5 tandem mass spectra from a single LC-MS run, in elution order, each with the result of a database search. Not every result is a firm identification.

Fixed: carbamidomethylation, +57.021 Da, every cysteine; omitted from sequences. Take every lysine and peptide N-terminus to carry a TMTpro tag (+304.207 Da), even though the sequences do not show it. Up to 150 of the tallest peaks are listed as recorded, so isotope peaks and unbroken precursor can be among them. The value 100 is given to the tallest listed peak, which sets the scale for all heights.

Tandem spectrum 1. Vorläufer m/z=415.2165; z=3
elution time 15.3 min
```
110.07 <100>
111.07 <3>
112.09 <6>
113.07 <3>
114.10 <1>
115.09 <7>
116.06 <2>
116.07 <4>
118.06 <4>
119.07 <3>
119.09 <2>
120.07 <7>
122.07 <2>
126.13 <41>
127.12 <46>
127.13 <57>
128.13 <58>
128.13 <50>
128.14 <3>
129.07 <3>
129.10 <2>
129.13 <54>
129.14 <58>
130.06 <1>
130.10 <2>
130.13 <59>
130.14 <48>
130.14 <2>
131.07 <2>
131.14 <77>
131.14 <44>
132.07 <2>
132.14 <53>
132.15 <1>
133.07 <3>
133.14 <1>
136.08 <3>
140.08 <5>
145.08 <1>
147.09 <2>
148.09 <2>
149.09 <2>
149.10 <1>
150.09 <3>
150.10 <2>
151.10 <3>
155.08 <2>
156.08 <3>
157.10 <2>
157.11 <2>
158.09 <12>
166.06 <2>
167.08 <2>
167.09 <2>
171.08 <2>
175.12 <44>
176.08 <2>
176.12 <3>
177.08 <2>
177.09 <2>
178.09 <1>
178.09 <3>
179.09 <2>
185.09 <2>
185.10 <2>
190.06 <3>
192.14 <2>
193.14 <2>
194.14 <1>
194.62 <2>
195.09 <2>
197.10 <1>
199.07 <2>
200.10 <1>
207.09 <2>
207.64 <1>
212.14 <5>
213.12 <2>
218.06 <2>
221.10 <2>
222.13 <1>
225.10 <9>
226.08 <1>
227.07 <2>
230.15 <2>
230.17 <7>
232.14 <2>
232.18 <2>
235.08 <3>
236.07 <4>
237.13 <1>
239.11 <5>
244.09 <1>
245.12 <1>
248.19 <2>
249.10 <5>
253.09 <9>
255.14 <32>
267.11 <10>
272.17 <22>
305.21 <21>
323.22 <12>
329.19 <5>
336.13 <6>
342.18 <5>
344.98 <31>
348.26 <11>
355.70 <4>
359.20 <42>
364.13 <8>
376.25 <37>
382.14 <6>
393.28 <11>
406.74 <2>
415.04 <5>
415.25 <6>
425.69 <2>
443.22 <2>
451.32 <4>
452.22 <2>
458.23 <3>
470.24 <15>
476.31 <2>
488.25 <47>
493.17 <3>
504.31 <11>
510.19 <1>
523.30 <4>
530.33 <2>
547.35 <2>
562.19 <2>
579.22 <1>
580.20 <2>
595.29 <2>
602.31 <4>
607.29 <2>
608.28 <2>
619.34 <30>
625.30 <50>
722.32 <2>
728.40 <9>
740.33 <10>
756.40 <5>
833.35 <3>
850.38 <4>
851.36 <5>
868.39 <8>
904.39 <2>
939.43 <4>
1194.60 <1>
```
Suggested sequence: AQDHESPR, 99%
PTMs: only the fixed ones
Chemical formula: C45[13C]7H83N15[15N]2O18
Intensity explained: 82%
Bonds covered: 7 of 7
Neutral mass: 1242.628 Da
Stretches of unproven order: none
Fragment matches: H immonium = 110.07, H immonium M+1 = 111.07, R-NH3 immonium = 112.09, reporter = 126.13, reporter = 127.12, reporter = 127.13, reporter = 128.13, reporter = 128.13, reporter = 128.14, reporter = 129.13, reporter = 129.14, reporter = 130.13, reporter = 130.14, reporter = 130.14, reporter = 131.14, reporter = 131.14, reporter = 132.14, reporter = 132.15, reporter = 133.14, int. SP-CO = 157.10, y1-H2O = 157.11, y1-NH3 = 158.09, int. SP-H2O = 167.08, y1 = 175.12, y1 M+1 = 176.12, int. SP = 185.09, int. DH-CO = 225.10, int. HE-CO = 239.11, int. QD = 244.09, int. HE-H2O = 249.10, int. DH = 253.09, y2-NH3 = 255.14, int. HE = 267.11, y2 = 272.17, whole tag = 305.21, y3-NH3 = 342.18, a1 = 348.26, y3 = 359.20, int. DHE-H2O = 364.13, b1 = 376.25, int. DHE = 382.14, y7-H2O 2+ = 425.69, b5 2+ = 443.22, y4-H2O = 470.24, a2 = 476.31, y4 = 488.25, b2 = 504.31, int. QDHE = 510.19, b3-NH3 = 602.31, y5-H2O = 607.29, y5-NH3 = 608.28, b3 = 619.34, y5 = 625.30, y6-H2O = 722.32, a4 = 728.40, y6 = 740.33, b4 = 756.40, y7-H2O = 850.38, y7-NH3 = 851.36, y7 = 868.39

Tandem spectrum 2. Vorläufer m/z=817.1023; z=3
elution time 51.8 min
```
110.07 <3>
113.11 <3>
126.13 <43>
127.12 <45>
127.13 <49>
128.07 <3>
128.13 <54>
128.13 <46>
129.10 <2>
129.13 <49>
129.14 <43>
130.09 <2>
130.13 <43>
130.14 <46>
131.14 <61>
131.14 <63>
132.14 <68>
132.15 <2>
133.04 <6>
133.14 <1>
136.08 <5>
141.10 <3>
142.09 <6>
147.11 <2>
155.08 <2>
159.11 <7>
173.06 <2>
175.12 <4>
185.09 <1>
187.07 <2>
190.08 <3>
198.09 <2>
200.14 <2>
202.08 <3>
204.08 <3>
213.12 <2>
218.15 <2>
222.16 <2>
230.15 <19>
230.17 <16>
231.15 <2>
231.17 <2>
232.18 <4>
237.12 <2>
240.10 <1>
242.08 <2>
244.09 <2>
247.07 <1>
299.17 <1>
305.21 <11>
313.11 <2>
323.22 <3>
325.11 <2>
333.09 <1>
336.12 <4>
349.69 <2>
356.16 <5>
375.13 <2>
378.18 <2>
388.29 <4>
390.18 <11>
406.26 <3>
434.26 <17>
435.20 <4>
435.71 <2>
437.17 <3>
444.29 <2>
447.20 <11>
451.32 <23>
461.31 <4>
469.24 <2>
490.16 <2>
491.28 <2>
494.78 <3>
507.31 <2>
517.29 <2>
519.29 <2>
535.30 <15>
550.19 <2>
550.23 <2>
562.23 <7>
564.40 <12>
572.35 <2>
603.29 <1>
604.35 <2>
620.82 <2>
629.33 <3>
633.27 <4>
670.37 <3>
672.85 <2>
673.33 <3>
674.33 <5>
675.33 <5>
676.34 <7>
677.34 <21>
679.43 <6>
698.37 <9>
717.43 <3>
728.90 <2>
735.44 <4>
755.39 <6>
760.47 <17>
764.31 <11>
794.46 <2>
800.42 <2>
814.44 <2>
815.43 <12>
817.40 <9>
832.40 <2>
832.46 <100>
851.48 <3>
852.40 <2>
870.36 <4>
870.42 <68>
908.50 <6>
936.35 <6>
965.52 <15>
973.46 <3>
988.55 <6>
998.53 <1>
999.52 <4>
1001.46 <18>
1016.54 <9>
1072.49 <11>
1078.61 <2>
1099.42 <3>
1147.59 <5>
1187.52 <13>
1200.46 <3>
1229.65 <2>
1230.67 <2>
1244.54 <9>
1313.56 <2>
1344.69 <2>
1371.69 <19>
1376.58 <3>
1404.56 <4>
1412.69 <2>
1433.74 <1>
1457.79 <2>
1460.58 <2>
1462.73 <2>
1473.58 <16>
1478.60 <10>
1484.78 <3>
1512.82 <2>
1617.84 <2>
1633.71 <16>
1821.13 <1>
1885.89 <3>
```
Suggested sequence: RQQDPSPGSNLGGGDDLK, 99%
PTMs: only the fixed ones
Chemical formula: C90[13C]14H171N27[15N]4O36
Intensity explained: 63%
Bonds covered: 13 of 17
Protein's organism: Mus musculus
Neutral mass: 2448.285 Da
Stretches of unproven order: P5-S6, P7-S9
Fragment matches: reporter = 126.13, reporter = 127.12, reporter = 127.13, reporter = 128.13, reporter = 128.13, reporter = 129.13, reporter = 129.14, reporter = 130.13, reporter = 130.14, reporter = 131.14, reporter = 131.14, reporter = 132.14, reporter = 132.15, reporter = 133.14, whole tag = 305.21, int. PGSN = 356.16, y1 = 451.32, b1 = 461.31, int. PGSNL = 469.24, y2 = 564.40, b2-NH3 = 572.35, b9 2+ = 629.33, b10-H2O 2+ = 677.34, y3 = 679.43, b3 = 717.43, y4 = 794.46, y14-H2O 2+ = 800.42, b4-H2O = 814.44, b4-NH3 = 815.43, b4 = 832.46, y5 = 851.48, y6 = 908.50, y7 = 965.52, a6 = 988.55, b6-H2O = 998.53, b6-NH3 = 999.52, b6 = 1016.54, y8 = 1078.61, b10 = 1371.69, b11 = 1484.78, y14 = 1617.84, b16 = 1885.89

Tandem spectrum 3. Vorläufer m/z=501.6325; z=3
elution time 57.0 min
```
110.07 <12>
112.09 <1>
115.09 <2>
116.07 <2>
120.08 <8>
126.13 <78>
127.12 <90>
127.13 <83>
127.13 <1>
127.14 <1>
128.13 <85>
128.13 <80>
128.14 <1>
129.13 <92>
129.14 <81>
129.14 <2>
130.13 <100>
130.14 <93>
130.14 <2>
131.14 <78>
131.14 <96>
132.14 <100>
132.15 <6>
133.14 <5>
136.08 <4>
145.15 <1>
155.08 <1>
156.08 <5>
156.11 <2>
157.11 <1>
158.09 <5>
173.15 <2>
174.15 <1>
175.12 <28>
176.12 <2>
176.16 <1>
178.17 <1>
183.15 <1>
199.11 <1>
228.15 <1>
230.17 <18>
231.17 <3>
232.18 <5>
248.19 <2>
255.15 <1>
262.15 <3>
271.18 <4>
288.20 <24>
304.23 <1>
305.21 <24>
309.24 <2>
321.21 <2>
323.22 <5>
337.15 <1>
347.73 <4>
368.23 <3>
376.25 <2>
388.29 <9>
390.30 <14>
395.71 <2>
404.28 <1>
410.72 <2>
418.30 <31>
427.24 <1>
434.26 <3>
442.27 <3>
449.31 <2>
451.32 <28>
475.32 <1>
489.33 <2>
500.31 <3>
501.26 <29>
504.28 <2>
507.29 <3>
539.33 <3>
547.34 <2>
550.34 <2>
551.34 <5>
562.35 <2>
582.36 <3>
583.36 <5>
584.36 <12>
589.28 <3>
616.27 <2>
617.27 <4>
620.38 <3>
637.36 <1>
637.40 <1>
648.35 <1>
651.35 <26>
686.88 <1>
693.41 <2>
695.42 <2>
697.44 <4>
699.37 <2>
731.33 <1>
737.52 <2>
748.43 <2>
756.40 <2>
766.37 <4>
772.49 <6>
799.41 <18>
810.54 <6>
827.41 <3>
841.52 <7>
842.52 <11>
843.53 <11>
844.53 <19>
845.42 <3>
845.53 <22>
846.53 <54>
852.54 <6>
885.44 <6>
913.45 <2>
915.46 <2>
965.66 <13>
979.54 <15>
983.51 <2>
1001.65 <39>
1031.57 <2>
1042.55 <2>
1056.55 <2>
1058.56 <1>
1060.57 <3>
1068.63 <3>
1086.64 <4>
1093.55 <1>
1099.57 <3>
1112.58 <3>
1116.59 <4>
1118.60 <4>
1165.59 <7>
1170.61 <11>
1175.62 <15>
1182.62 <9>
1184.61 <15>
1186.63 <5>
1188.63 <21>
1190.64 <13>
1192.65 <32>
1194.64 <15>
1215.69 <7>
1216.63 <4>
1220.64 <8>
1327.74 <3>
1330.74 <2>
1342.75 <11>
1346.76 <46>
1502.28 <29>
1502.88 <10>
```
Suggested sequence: KDFSELR, 90%
PTMs: only the fixed ones
Chemical formula: C55[13C]14H113N13[15N]4O19
Intensity explained: 61%
Bonds covered: 6 of 6
Protein's organism: Mus musculus
Neutral mass: 1501.876 Da
Stretches of unproven order: none
Fragment matches: R-NH3 immonium = 112.09, F immonium = 120.08, reporter = 126.13, reporter = 127.12, reporter = 127.13, reporter = 127.13, reporter = 127.14, reporter = 128.13, reporter = 128.13, reporter = 128.14, reporter = 129.13, reporter = 129.14, reporter = 129.14, reporter = 130.13, reporter = 130.14, reporter = 130.14, reporter = 131.14, reporter = 131.14, reporter = 132.14, reporter = 132.15, reporter = 133.14, y1-H2O = 157.11, y1-NH3 = 158.09, y1 = 175.12, y1 M+1 = 176.12, y2-NH3 = 271.18, y2 = 288.20, whole tag = 305.21, y4 = 504.28, y5 = 651.35, b1 = 737.52, y6 = 766.37, b2 = 852.54, b4-H2O = 1068.63, b4 = 1086.64, b5 = 1215.69, parent = 1502.88

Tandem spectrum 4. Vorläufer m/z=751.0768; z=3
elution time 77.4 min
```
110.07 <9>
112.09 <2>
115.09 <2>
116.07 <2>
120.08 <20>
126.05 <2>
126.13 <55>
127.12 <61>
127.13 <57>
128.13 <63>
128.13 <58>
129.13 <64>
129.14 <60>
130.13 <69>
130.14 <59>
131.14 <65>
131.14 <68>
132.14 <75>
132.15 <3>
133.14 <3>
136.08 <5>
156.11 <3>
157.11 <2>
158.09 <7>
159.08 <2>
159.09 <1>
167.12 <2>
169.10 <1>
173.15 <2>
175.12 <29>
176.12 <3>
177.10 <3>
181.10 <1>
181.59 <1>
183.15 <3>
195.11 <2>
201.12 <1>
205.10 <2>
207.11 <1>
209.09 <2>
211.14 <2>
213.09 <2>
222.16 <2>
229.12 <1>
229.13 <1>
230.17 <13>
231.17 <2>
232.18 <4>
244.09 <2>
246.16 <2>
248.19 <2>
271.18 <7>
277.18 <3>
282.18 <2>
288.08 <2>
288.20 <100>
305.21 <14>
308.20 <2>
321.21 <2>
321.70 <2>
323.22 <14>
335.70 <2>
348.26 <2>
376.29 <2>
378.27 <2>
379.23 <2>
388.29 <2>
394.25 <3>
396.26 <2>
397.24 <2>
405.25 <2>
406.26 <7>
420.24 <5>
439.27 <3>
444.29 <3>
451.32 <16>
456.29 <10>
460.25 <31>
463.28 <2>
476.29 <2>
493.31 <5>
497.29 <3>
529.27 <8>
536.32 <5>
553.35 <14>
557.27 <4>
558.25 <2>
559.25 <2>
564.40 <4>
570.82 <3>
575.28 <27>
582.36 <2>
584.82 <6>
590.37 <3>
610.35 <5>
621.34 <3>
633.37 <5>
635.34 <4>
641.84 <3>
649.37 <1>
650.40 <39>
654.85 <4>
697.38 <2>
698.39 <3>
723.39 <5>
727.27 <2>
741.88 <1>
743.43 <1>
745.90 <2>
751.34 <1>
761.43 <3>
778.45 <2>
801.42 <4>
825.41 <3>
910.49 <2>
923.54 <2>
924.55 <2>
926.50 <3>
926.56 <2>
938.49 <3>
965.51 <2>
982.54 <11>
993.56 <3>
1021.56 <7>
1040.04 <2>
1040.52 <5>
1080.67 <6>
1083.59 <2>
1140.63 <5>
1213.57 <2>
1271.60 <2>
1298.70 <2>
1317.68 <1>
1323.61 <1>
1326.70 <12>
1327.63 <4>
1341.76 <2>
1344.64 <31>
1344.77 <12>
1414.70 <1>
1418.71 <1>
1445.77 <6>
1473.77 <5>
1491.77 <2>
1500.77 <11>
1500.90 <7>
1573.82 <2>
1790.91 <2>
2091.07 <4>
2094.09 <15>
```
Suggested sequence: RPTTSSSFTGFQPPPLAR, 99%
PTMs: only the fixed ones
Chemical formula: C95[13C]7H160N26[15N]2O29
Intensity explained: 67%
Bonds covered: 12 of 17
Protein's organism: Mus musculus
Neutral mass: 2250.209 Da
Stretches of unproven order: P2-T4, P15-L16
Fragment matches: R-NH3 immonium = 112.09, F immonium = 120.08, reporter = 126.13, reporter = 127.12, reporter = 127.13, reporter = 128.13, reporter = 128.13, reporter = 129.13, reporter = 129.14, reporter = 130.13, reporter = 130.14, reporter = 131.14, reporter = 131.14, reporter = 132.14, reporter = 132.15, reporter = 133.14, y1-H2O = 157.11, y1-NH3 = 158.09, y1 = 175.12, y1 M+1 = 176.12, y2-NH3 = 229.13, y2 = 246.16, b2-NH3 2+ = 271.18, y5 2+ = 277.18, int. PLA = 282.18, whole tag = 305.21, int. PPL = 308.20, b3-H2O 2+ = 321.21, b3-NH3 2+ = 321.70, int. PPLA = 379.23, int. PPPL = 405.25, y4-NH3 = 439.27, y4 = 456.29, int. PPPLA = 476.29, y5-NH3 = 536.32, y5 = 553.35, b8 2+ = 584.82, y6-NH3 = 633.37, b9 2+ = 635.34, y6 = 650.40, b10-H2O 2+ = 654.85, b4-NH3 = 743.43, y7-NH3 = 761.43, y7 = 778.45, b12 2+ = 801.42, b15-NH3 2+ = 938.49, y9 = 982.54, a7 = 993.56, b7 = 1021.56, y10 = 1083.59, a10 = 1298.70, b10 = 1326.70, a11 = 1445.77, b11 = 1473.77, y14 = 1491.77, y17 = 1790.91

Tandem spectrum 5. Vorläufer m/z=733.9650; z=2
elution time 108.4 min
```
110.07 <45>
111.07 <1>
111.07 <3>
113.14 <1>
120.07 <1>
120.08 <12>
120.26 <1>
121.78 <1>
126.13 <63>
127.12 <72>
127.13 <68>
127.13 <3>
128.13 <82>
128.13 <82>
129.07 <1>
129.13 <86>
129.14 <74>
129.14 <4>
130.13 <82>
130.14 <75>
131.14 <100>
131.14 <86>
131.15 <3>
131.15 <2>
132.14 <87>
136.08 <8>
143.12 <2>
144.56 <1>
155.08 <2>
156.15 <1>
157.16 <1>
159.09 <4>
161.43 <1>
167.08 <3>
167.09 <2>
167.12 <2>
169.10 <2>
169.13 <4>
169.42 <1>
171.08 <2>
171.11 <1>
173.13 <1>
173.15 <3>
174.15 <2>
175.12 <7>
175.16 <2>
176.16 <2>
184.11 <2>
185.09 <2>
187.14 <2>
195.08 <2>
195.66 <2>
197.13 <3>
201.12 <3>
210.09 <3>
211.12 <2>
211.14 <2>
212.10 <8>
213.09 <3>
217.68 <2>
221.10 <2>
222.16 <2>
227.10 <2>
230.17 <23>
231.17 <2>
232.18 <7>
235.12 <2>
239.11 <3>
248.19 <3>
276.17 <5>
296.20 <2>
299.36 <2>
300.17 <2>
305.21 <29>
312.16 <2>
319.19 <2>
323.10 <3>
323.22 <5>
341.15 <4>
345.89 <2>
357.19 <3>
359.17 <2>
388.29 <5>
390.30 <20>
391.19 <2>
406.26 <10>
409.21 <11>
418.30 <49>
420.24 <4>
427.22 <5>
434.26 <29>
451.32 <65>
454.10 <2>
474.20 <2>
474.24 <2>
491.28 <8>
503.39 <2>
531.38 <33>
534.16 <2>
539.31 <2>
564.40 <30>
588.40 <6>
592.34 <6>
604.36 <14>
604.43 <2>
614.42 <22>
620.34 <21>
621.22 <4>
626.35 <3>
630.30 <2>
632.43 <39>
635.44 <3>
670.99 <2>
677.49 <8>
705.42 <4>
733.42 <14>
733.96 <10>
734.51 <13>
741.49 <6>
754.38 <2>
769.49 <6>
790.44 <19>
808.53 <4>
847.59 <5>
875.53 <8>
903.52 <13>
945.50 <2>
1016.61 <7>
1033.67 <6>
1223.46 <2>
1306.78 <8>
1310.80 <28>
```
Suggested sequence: EWLGLIK, 45% / EWIGILK, 45%
Mass alone cannot separate the I and L versions.
Neutral mass: 1465.915 Da
Fragment matches for the leading candidate: reporter = 126.13, reporter = 127.12, reporter = 127.13, reporter = 127.13, reporter = 128.13, reporter = 128.13, reporter = 129.13, reporter = 129.14, reporter = 129.14, reporter = 130.13, reporter = 130.14, reporter = 131.14, reporter = 131.14, reporter = 131.15, reporter = 131.15, reporter = 132.14, W immonium = 159.09, whole tag = 305.21, int. WLG = 357.19, a1 = 406.26, b1 = 434.26, y1 = 451.32, y2 = 564.40, a2 = 592.34, b2 = 620.34, y3 = 677.49, a3 = 705.42, parent 2+ = 733.96, b4 = 790.44, y5 = 847.59, a5 = 875.53, b5 = 903.52, b6 = 1016.61, y6 = 1033.67

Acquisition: The analysed material came from Mus musculus. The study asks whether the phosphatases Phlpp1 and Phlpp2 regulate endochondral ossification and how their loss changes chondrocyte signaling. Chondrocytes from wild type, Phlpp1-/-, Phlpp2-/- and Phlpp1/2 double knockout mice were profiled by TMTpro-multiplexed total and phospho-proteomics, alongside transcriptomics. Experimental condition: material: chondrocytes; extract: total protein (unenriched); fraction: 08. Digestion enzyme: trypsin. The spectra were recorded on Orbitrap Fusion Lumos.